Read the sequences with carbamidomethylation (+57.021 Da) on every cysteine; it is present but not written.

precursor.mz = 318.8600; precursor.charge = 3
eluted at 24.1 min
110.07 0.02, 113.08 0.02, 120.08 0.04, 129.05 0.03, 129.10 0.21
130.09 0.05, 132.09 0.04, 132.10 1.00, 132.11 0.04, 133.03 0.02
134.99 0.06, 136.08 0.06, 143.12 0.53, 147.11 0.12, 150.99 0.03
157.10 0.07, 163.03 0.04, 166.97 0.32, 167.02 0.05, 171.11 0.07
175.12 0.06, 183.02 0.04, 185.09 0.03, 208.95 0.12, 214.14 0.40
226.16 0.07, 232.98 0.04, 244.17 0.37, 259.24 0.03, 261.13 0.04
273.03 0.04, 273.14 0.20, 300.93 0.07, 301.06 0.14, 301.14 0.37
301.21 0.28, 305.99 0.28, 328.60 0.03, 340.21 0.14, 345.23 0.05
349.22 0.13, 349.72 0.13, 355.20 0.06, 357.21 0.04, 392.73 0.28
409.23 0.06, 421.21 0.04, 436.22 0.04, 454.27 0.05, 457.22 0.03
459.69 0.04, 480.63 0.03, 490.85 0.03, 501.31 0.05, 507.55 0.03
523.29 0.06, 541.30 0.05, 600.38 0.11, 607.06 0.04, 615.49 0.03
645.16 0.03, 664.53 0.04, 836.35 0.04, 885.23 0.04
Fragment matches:
129.10  y1-H2O
130.09  y1-NH3
143.12  a2
147.11  y1
171.11  b2
226.16  y2-H2O
244.17  y2
340.21  y6-H2O++
349.22  y6++
355.20  b4
392.73  y7++
454.27  b5
501.31  y4
600.38  y5
Likeliest peptide: GLSPVKEPK (0.99)
PTMs: none | Chemical formula: C43H75N11O13 | Monoisotopic mass: 953.5546 Da | Precursor mass error: +3.8 ppm | Explained intensity: 32% | Backbone bonds with an ion: 6 of 8 | From protein: Nuclear protein MDM1 (MDM1, Q8TC05) | Location: 240-248 | Protein's organism: Homo sapiens | Neutral mass: 953.558 Da

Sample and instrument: The sample material stems from Homo sapiens. Cleavage enzyme: trypsin. Acquired with HCD fragmentation.